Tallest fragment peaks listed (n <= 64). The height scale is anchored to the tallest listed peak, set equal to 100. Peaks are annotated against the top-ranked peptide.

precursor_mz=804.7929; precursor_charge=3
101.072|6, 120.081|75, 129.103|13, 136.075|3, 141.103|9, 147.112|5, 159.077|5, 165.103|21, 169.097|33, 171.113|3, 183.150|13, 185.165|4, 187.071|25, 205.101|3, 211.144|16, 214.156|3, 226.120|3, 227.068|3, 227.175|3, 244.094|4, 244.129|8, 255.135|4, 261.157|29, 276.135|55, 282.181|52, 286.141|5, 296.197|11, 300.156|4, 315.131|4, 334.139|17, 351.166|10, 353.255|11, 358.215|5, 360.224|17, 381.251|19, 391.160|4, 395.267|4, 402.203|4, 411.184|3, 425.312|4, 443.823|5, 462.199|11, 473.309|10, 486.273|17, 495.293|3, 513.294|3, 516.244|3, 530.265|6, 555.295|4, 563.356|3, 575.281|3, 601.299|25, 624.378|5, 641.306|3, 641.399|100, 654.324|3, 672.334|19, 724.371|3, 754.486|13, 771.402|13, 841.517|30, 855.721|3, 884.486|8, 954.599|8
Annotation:
147.11  y1 +K
261.16  y2 +N
360.22  y3 +V
473.31  y4 +L
641.40  y6 +PA
754.49  y7 +I
841.52  y8 +S
954.60  y9 +L
187.07  b2 +GE
334.14  b3 +F
462.20  b4 +Q
575.28  b5 +I
672.33  b6 +P
129.10  y1-H2O
244.13  y2-NH3
624.38  y6-NH3
654.32  b6-H2O
159.08  a2
141.10  PA-CO internal
169.10  PA internal
171.11  AV internal
183.15  IP-CO internal
211.14  IP internal
227.18  LL internal
244.09  QD internal
276.14  FQ internal
282.18  IPA internal
286.14  DAV internal
315.13  QDA internal
358.22  PLF internal
381.25  PALV internal
391.16  FQD internal
395.27  IPAL internal
486.27  FQIP internal
495.29  PALVN internal
601.30  PLFQD internal
101.07  immonium Q
120.08  immonium F
Assignment: GEFQIPLFQDAVLLSIPALVNK
P(correct): 0.99
Also possible: none
Formula: C114H182N26O31
Error: +4.3 ppm
Share of listed intensity explained: 82%
Bonds covered: 13 of 21
Source protein: Uncharacterized protein (FUT82_04225, A0A0B7GWT7)
Residues: 97-118
Residues the ladder does not order: G1-E2, L7-L13, P17-A18

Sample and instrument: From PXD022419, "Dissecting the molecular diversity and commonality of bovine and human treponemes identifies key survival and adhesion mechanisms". Experimental condition: material: cell pellet. Peptides were produced with trypsin as the protease. Spectra from Q Exactive.